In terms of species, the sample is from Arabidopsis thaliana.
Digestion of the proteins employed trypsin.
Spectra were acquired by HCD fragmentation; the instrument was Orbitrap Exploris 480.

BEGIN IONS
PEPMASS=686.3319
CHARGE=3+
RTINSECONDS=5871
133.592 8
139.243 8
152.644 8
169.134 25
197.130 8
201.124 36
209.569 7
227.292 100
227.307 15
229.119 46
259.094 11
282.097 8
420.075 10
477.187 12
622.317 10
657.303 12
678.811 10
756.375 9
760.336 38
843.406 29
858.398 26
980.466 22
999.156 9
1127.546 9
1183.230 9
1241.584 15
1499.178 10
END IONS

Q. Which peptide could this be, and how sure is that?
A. DLLPVYDNFHSVYTSMR, high

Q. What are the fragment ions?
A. 169.134 PV-CO internal, 197.130 PV internal, 201.124 a2, 229.119 b2, 657.303 y5, 678.811 y11++, 756.375 y6, 760.336 y12++, 843.406 y7, 858.398 y14++, 980.466 y8, 1127.546 y9, 1241.584 y10

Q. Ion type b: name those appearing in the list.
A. b2.